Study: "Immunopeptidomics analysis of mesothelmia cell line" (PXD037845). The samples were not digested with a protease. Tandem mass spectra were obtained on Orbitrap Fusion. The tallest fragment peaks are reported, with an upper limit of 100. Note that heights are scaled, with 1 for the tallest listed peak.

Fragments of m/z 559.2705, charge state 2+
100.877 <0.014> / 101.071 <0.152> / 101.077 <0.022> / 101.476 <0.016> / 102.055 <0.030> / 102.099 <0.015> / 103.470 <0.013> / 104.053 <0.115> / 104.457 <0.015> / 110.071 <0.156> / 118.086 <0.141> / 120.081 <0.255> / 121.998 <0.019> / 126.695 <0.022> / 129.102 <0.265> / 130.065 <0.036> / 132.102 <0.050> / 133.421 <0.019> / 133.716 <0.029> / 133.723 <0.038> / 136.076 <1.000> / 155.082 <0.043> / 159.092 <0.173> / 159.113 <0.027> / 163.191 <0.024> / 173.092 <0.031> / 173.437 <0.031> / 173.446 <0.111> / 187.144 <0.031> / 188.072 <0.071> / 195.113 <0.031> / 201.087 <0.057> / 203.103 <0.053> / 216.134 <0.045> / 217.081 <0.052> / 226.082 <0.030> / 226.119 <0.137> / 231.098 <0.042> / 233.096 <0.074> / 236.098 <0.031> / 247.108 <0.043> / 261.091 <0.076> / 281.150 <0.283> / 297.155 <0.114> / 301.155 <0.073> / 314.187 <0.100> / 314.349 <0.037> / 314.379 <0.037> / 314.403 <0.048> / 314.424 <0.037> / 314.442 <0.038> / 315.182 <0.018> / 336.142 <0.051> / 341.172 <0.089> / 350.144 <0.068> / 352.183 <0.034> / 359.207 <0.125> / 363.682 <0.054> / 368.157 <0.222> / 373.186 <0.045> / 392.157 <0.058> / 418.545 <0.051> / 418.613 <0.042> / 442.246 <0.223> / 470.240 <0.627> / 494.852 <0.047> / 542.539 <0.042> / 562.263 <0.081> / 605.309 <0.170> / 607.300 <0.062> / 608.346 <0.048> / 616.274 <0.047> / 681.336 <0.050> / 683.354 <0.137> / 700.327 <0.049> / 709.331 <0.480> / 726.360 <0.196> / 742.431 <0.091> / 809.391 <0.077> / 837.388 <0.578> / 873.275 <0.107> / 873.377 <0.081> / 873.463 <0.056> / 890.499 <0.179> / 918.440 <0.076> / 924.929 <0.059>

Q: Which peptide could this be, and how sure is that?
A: TEHPPFQYV 99%

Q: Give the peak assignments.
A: 136.076 Y immonium; 470.240 internal PPFQ; 837.388 b7; 709.331 b6; 281.150 y2; 120.081 F immonium; 368.157 b3; 110.071 H immonium; 101.071 Q immonium; 118.086 y1; 562.263 b5; 809.391 a7; 350.144 b3-H2O; 203.103 a2; 681.336 a6; 373.186 internal PFQ; 231.098 b2; 102.055 E immonium